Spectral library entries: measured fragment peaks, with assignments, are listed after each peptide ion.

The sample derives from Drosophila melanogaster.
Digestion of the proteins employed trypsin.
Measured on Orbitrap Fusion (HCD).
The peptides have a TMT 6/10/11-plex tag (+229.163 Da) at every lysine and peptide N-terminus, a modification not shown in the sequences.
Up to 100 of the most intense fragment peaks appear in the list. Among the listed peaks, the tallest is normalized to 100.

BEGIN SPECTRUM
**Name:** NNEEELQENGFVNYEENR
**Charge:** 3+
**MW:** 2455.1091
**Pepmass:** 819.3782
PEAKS
120.081 <12> <immonium F>
136.076 <3> <immonium Y>
158.093 <3> <y1-NH3>
172.072 <3> <int. NG>
175.119 <11> <y1>
177.102 <2>
195.077 <2>
197.129 <2>
212.103 <2>
213.087 <2>
214.119 <3> <int. VN>
219.149 <2>
225.124 <2>
226.082 <4> <int. NE-H2O>
230.114 <2> <int. QE-CO>
230.170 <14> <tag ion>
240.098 <2> <int. QE-H2O>
241.082 <9> <int. EE-H2O>
242.150 <5> <int. LQ>
244.093 <2> <int. NE>
248.181 <2>
250.119 <4> <int. NY-CO>
255.109 <3>
258.108 <5> <int. QE>
259.092 <4> <int. EE>
272.135 <7> <y2-NH3>
273.212 <2>
274.119 <3>
278.114 <4> <int. NY>
283.104 <2> <int. ENG-H2O>
289.162 <16> <y2>
293.113 <2> <int. YE>
294.153 <2>
301.114 <3> <int. ENG>
319.140 <4> <int. NGF>
344.213 <8> <b1>
354.141 <2>
355.125 <3>
358.674 <2>
366.141 <2>
376.276 <3>
383.167 <2>
385.151 <5>
401.178 <2> <y3-NH3>
403.161 <2>
407.156 <3> <int. NYE>
412.146 <5>
418.205 <10> <y3>
423.196 <2>
430.261 <2> <a2>
458.256 <12> <b2>
496.183 <3>
514.193 <3>
529.237 <2> <y4-H2O>
547.247 <10> <y4>
559.304 <6> <a3>
570.272 <2> <b3-NH3>
587.299 <30> <b3>
685.810 <2>
688.347 <11> <a4>
693.283 <2> <y5-NH3>
693.821 <5>
694.322 <5>
699.313 <2> <b4-NH3>
710.311 <12> <y5>
716.342 <45> <b4>
787.412 <4>
790.298 <2>
800.362 <2>
807.327 <8> <y6-NH3>
817.390 <22> <a5>
824.354 <31> <y6>
827.374 <4> <b5-H2O>
828.355 <3> <b5-NH3>
835.322 <2>
844.380 <3>
845.384 <100> <b5>
906.395 <2> <y7-NH3>
912.463 <2>
923.422 <27> <y7>
930.474 <7> <a6>
934.391 <2>
940.458 <3> <b6-H2O>
958.468 <28> <b6>
975.495 <4>
1058.533 <2> <a7>
1070.490 <6> <y8>
1086.527 <11> <b7>
1127.512 <13> <y9>
1207.512 <2>
1215.569 <4> <b8>
1224.529 <3> <y10-NH3>
1241.555 <10> <y10>
1352.588 <2> <y11-H2O>
1353.579 <4> <y11-NH3>
1370.598 <7> <y11>
1371.601 <7> <y11 iso1>
1387.637 <2>
1481.634 <2> <y12-NH3>
1482.635 <2> <y12-NH3 iso1>
END SPECTRUM
Chance of being right: 0.99

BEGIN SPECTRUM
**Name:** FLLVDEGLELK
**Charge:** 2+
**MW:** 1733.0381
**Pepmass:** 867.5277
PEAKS
120.081 <12> <immonium F>
136.075 <10>
173.128 <2>
175.119 <7>
175.156 <2>
176.159 <6>
183.149 <9>
186.152 <2>
187.107 <3>
188.159 <6>
201.123 <3>
211.144 <8>
230.170 <100> <tag ion>
233.128 <2>
243.133 <3> <int. LE>
244.128 <2>
248.180 <12>
273.212 <2>
284.123 <3>
298.139 <5>
302.097 <2> <int. DEG>
313.243 <6>
315.259 <3>
329.238 <3>
331.217 <5>
334.856 <2>
343.253 <3>
349.242 <12> <a1>
359.212 <8>
376.149 <5>
376.275 <55> <y1>
377.237 <33> <b1>
382.955 <2>
430.286 <6>
442.321 <2>
462.327 <6> <a2>
473.272 <3>
473.328 <19>
473.774 <3>
489.358 <22> <y2>
490.321 <39> <b2>
505.316 <6>
514.781 <3>
529.354 <2>
543.369 <2>
555.306 <8>
570.381 <3>
575.411 <3> <a3>
579.245 <2>
586.375 <3>
591.368 <2>
593.348 <2>
600.390 <3> <y3-H2O>
603.405 <26> <b3>
604.383 <2>
606.792 <2>
611.848 <2>
618.401 <7> <y3>
630.403 <2>
662.406 <6>
674.481 <2> <a4>
675.425 <2>
699.422 <2>
702.473 <8> <b4>
713.474 <2> <y4-H2O>
714.434 <2>
719.433 <2>
731.485 <3> <y4>
733.442 <8>
736.370 <3>
751.050 <2>
759.446 <6>
777.469 <9>
788.508 <8> <y5>
814.397 <2>
817.501 <15> <b5>
818.951 <3>
828.503 <2>
829.502 <2>
830.388 <2>
843.513 <2>
847.487 <9>
856.488 <2>
876.497 <5>
917.548 <15> <y6>
940.534 <8>
945.541 <2>
946.546 <7> <b6>
988.586 <8>
1003.565 <3> <b7>
1004.566 <7>
1032.575 <8> <y7>
1116.650 <2> <b8>
1131.641 <9> <y8>
1184.640 <3>
1244.727 <7> <y9>
1246.696 <3>
1358.808 <3>
1576.918 <6>
1577.918 <8>
END SPECTRUM
Chance of being right: 0.99

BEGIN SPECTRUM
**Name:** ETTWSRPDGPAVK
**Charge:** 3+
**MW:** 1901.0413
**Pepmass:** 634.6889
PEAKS
120.081 <7>
146.060 <3>
159.055 <3>
159.092 <9> <immonium W>
173.150 <3>
175.119 <9>
176.160 <4>
186.153 <3>
188.160 <5>
213.087 <5> <int. PD>
226.119 <4> <int. GPA>
227.114 <6>
230.170 <62> <tag ion>
234.145 <3>
248.181 <12>
270.108 <4> <int. PDG>
322.221 <3> <y4^2>
331.218 <11> <a1>
359.213 <18> <b1>
376.276 <50> <y1>
432.266 <3> <a2>
438.198 <3> <int. PDGPA>
456.771 <4> <y7^2>
460.261 <10> <b2>
463.308 <6>
475.344 <21> <y2>
481.766 <5>
490.319 <4>
495.764 <17> <b6^2>
516.298 <3>
517.283 <4>
526.309 <3> <y8-NH3^2>
533.313 <3> <a3>
543.298 <5> <b3-H2O>
545.338 <3>
546.381 <10> <y3>
552.804 <4>
561.308 <22> <b3>
561.356 <5>
565.812 <15>
579.789 <3>
582.618 <4>
586.340 <6>
587.336 <5>
601.804 <100> <b8^2>
620.012 <5>
628.685 <6> <p-H2O^3>
630.314 <4> <b9^2>
632.346 <3>
643.434 <19> <y4>
658.373 <4>
671.379 <4> <y10^2>
676.384 <3>
700.363 <4>
700.456 <87> <y5>
701.365 <6>
705.362 <3>
714.360 <5> <b11^2>
715.394 <14>
719.392 <7> <a4>
721.902 <4> <y11^2>
747.388 <14> <b4>
749.897 <5>
756.446 <3>
763.893 <5> <b12^2>
772.426 <12> <y12^2>
772.898 <5>
777.431 <5>
815.483 <7> <y6>
833.437 <3>
834.421 <8> <b5>
834.468 <3>
836.947 <9>
844.396 <7>
850.953 <4>
851.448 <11>
862.462 <6>
863.957 <6>
872.466 <24>
872.966 <53>
873.969 <55>
894.526 <3> <y7-H2O>
912.536 <24> <y7>
933.499 <3>
945.500 <4>
948.503 <3>
955.483 <3>
963.463 <4>
964.466 <5>
973.438 <3>
973.495 <15> <b6-NH3>
1044.476 <7>
1045.475 <12>
1047.482 <15>
1185.571 <3> <b8-NH3>
1202.601 <6> <b8>
1242.596 <3> <b9-NH3>
1585.798 <3>
1587.796 <6>
1591.815 <6>
END SPECTRUM
Chance of being right: 0.99